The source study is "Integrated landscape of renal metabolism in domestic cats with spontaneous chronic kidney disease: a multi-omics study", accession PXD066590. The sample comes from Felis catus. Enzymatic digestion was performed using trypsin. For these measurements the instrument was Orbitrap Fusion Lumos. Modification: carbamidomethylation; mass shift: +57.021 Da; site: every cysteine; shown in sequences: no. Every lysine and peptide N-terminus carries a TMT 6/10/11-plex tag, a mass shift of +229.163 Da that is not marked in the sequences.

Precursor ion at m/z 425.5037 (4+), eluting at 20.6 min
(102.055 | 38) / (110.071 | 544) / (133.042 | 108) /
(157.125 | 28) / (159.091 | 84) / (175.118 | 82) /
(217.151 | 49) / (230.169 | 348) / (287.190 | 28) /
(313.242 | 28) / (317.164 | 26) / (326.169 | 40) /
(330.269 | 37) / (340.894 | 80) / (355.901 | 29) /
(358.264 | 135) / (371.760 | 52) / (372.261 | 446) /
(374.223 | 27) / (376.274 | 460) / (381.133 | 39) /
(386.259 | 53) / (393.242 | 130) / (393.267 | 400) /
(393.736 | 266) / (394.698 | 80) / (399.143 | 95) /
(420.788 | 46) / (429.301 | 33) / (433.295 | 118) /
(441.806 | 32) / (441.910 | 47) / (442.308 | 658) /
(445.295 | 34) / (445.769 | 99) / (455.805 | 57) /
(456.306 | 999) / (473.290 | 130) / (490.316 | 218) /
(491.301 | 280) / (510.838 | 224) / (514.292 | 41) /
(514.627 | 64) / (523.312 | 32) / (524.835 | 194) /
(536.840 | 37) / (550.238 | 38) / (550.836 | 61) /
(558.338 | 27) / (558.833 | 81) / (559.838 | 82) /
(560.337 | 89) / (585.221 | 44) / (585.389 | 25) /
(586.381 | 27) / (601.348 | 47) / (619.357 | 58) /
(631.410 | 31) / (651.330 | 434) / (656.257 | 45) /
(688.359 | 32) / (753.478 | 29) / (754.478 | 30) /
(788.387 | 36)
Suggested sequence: GVKPAHCDK
Posterior probability: 99%
Elemental formula: C66[13C]12H130N17[15N]3O19S | Calculated monoisotopic mass: 1697.9855 Da | Error: +0.1 ppm | Explained intensity: 53% | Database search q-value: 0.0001 | Protein match: Ketimine reductase mu-crystallin (CRYM, A0ABI7YTM2) | Location: 278-286 | Organism: Felis catus | Order taken from the database: none
What each peak is:
(102.055 | 38) (?) / (110.071 | 544) (immonium H) / (133.042 | 108) (immonium C(cam)) /
(157.125 | 28) (?) / (159.091 | 84) (?) / (175.118 | 82) (?) /
(217.151 | 49) (?) / (230.169 | 348) (whole tag) / (287.190 | 28) (b1) /
(313.242 | 28) (?) / (317.164 | 26) (y3-H2O 2+) / (326.169 | 40) (y3 2+) /
(330.269 | 37) (?) / (340.894 | 80) (?) / (355.901 | 29) (?) /
(358.264 | 135) (a2) / (371.760 | 52) (?) / (372.261 | 446) (b3 2+) /
(374.223 | 27) (?) / (376.274 | 460) (y1) / (381.133 | 39) (?) /
(386.259 | 53) (b2) / (393.242 | 130) (?) / (393.267 | 400) (?) /
(393.736 | 266) (?) / (394.698 | 80) (y4 2+) / (399.143 | 95) (?) /
(420.788 | 46) (b4 2+) / (429.301 | 33) (?) / (433.295 | 118) (?) /
(441.806 | 32) (?) / (441.910 | 47) (b8 3+) / (442.308 | 658) (?) /
(445.295 | 34) (?) / (445.769 | 99) (?) / (455.805 | 57) (?) /
(456.306 | 999) (b5 2+) / (473.290 | 130) (y2-H2O) / (490.316 | 218) (?) /
(491.301 | 280) (y2) / (510.838 | 224) (?) / (514.292 | 41) (?) /
(514.627 | 64) (?) / (523.312 | 32) (?) / (524.835 | 194) (b6 2+) /
(536.840 | 37) (?) / (550.238 | 38) (?) / (550.836 | 61) (?) /
(558.338 | 27) (?) / (558.833 | 81) (?) / (559.838 | 82) (?) /
(560.337 | 89) (?) / (585.221 | 44) (?) / (585.389 | 25) (?) /
(586.381 | 27) (?) / (601.348 | 47) (?) / (619.357 | 58) (?) /
(631.410 | 31) (?) / (651.330 | 434) (y3) / (656.257 | 45) (?) /
(688.359 | 32) (?) / (753.478 | 29) (?) / (754.478 | 30) (?) /
(788.387 | 36) (y4)